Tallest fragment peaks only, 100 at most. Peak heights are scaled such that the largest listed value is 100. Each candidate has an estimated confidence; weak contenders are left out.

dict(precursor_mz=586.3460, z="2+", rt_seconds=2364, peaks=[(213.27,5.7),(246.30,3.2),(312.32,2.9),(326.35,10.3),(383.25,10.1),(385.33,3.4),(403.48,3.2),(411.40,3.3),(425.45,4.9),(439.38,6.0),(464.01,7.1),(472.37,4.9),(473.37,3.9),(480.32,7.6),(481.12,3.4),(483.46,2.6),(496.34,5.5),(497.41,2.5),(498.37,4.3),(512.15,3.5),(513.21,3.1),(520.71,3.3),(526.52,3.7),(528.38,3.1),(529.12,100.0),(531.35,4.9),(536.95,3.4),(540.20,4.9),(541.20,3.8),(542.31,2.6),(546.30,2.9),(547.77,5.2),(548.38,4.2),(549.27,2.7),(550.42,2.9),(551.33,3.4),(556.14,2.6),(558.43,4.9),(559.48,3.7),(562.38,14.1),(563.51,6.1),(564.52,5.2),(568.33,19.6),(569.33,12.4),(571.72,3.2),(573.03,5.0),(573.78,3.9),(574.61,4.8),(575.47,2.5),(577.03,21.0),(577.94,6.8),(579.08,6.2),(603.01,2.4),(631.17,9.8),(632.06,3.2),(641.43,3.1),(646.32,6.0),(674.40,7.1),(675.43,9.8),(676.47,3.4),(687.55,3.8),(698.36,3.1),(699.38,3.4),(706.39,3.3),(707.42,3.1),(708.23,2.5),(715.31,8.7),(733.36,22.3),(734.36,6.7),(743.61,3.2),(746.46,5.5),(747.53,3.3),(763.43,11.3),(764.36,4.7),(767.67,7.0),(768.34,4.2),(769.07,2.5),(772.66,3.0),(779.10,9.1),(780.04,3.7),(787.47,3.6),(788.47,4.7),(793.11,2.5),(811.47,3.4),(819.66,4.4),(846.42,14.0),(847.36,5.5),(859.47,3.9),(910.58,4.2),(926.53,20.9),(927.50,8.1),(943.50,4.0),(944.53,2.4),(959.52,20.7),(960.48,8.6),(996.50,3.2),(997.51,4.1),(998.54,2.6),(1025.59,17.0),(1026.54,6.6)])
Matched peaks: b(3)+ at 385.33; b(4)+ at 498.37; y(9)++ at 529.12; b(6)-NH3+ at 675.43; b(6)-NH3+ 13C at 676.47; b(7)-NH3+ at 746.46; b(7)-NH3+ 13C at 747.53; b(7)+ at 763.43; b(7)+ 13C at 764.36; y(7)+ at 787.47; b(8)+ at 926.53; b(8)+ 13C at 927.50; y(8)+ at 943.50; y(8)+ 13C at 944.53; b(9)+ at 1025.59; b(9)+ 13C at 1026.54
Shortlist:
  DLRIPPAYVK (0.99)
Mods: none
Elemental formula: C55H90N14O14
Theoretical neutral mass: 1170.6761 Da
Precursor mass error: +1.2 ppm
Explained intensity: 31%
Cleavages seen: 7 of 9
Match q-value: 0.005
Protein: Ribulose bisphosphate carboxylase large chain (rbcL, P00877)
Protein positions: 137-146
Species: Chlamydomonas reinhardtii
Neutral mass: 1170.677 Da

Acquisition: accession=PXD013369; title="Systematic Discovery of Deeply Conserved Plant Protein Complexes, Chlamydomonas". This sample is of Chlamydomonas reinhardtii origin. Native lysis (liquid N2 grinding, freeze-thaw, NP40 buffer, sonication) or CelLytic PN nuclear extraction; SEC (BioSep-SEC-s4000) or mixed-bed ion exchange (PolyWAX-PolyWAX-PolyCAT); trypsin digestion (SP3 or in solution); C18 desalting; 75 min topspeed CID LC-MS/MS on Orbitrap Fusion or Fusion Lumos. Conditions of this sample: run type: fraction series; material: whole cells; fraction: 50. The digestion used trypsin. Precursors were fragmented using CID. Fragments were measured at unit resolution, so match them within 0.5 m/z.